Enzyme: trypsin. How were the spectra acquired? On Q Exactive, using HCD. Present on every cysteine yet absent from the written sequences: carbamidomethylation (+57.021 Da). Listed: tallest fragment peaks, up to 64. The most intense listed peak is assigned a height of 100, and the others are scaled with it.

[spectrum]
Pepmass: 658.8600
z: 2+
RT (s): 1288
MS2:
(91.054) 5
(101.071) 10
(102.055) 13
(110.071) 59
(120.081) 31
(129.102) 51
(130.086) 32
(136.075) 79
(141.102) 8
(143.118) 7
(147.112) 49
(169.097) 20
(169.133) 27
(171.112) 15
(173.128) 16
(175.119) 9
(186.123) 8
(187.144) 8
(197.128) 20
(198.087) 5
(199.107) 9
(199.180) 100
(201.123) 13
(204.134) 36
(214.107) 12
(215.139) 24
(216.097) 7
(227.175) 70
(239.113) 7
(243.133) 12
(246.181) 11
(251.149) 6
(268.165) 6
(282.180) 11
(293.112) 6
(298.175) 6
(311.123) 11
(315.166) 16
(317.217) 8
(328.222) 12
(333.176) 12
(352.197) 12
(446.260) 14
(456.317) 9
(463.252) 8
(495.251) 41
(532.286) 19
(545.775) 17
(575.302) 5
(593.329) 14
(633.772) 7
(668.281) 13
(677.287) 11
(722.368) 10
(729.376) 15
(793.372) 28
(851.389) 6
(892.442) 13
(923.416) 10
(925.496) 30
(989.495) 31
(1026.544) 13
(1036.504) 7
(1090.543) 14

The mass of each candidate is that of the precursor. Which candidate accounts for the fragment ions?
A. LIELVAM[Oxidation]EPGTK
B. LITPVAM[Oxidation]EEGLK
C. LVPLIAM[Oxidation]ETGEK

Final answer: B, LITPVAM[Oxidation]EEGLK. The b and y ions that match come to 4 for A, 12 for B and 2 for C.

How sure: 0.98
Peaks accounted for: 147.112 -> y1, 317.217 -> y3, 446.260 -> y4, 575.302 -> y5, 793.372 -> y7, 892.442 -> y8, 989.495 -> y9, 495.251 -> y9^2, 1090.543 -> y10, 545.775 -> y10^2, 227.175 -> b2, 328.222 -> b3, 129.102 -> y1-H2O, 130.086 -> y1-NH3, 729.376 -> y7-CH4SO, 925.496 -> y9-CH4SO, 463.252 -> y9-CH4SO^2, 1026.544 -> y10-CH4SO, 199.180 -> a2, 268.165 -> internal PVA, 298.175 -> internal TPV, 102.055 -> Imm-E